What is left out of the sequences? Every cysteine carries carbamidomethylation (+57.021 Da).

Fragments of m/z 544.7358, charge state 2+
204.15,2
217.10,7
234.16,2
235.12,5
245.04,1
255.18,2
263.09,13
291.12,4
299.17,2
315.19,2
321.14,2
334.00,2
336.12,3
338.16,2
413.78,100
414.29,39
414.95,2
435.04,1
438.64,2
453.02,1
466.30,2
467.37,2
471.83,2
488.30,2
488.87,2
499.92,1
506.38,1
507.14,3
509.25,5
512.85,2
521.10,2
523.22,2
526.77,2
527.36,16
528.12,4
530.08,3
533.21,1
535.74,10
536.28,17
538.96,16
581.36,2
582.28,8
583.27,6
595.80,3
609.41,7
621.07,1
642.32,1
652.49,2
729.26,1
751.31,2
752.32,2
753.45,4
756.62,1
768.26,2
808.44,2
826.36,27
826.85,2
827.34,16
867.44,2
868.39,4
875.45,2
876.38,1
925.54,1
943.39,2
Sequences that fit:
- FDPM(ox)NFSSK (confident)
Modified residues: oxidation on M4; Molecular formula: C48H69N11O16S; Share of listed intensity explained: 46%; Backbone bonds with an ion: 3 of 8; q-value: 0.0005; Protein's organism: Prymnesium parvum; Order not fixed by the main ion series: F1-D2, P3-M4, N5-F6, S7-K9
Matched peaks:
204.15,2 <?>
217.10,7 <y2-NH3>
234.16,2 <?>
235.12,5 <a2>
245.04,1 <?>
255.18,2 <?>
263.09,13 <b2>
291.12,4 <?>
299.17,2 <?>
315.19,2 <?>
321.14,2 <y3>
334.00,2 <?>
336.12,3 <?>
338.16,2 <?>
413.78,100 <y7++>
414.29,39 <?>
414.95,2 <?>
435.04,1 <?>
438.64,2 <?>
453.02,1 <?>
466.30,2 <?>
467.37,2 <?>
471.83,2 <?>
488.30,2 <?>
488.87,2 <?>
499.92,1 <?>
506.38,1 <?>
507.14,3 <b4>
509.25,5 <?>
512.85,2 <?>
521.10,2 <?>
523.22,2 <?>
526.77,2 <?>
527.36,16 <?>
528.12,4 <?>
530.08,3 <?>
533.21,1 <?>
535.74,10 <parent-H2O++>
536.28,17 <?>
538.96,16 <?>
581.36,2 <?>
582.28,8 <y5>
583.27,6 <?>
595.80,3 <?>
609.41,7 <?>
621.07,1 <?>
642.32,1 <?>
652.49,2 <?>
729.26,1 <?>
751.31,2 <b6-NH3>
752.32,2 <b6-NH3 isotope>
753.45,4 <?>
756.62,1 <?>
768.26,2 <?>
808.44,2 <y7-H2O>
826.36,27 <y7>
826.85,2 <?>
827.34,16 <?>
867.44,2 <?>
868.39,4 <?>
875.45,2 <?>
876.38,1 <?>
925.54,1 <?>
943.39,2 <?>

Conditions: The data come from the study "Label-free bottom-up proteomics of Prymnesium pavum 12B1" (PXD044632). The sample analysed here came from Prymnesium parvum. Sample conditions: strain: 12B1; material: lyophilized cell pellet; extract: tryptic peptides (urea/SDS lysate). Protease used: trypsin. MS/MS on Orbitrap Fusion, fragmentation by CID. Fragment m/z values are accurate only to about 0.5.